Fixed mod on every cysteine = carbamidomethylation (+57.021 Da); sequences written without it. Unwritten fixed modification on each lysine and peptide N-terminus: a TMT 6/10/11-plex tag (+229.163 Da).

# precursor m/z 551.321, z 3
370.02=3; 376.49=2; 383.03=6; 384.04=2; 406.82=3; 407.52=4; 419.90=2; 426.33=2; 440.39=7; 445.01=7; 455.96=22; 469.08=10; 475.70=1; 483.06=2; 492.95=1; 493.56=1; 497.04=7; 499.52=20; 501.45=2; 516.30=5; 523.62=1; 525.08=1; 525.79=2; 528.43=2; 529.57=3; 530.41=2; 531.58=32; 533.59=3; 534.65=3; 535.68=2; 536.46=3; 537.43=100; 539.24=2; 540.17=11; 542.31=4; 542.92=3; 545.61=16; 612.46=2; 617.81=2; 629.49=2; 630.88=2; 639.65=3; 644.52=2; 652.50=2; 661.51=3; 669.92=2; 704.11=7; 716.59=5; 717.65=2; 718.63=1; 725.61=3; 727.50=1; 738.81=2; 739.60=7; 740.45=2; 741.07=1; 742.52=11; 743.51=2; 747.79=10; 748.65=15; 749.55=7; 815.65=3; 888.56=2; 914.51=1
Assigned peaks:
516.30 y5
629.49 y6
742.52 y7
440.39 y8++
469.08 y9++
716.59 b2
455.96 b4++
704.11 b9++
739.60 b10++
545.61 p-H2O+++
717.65 b2 M+1
743.51 y7 M+1
Sequence: KEGDLIAAQAR plus a sodium ion in place of a proton (+21.982 Da), site not determined
Posterior probability: 90%
Species: Homo sapiens
Measured neutral mass: 1650.941 Da

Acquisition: Sample source (organism): Homo sapiens. The protease here was trypsin. Instrument and fragmentation method: Orbitrap Fusion Lumos, CID. Fragment m/z values are accurate only to about 0.5.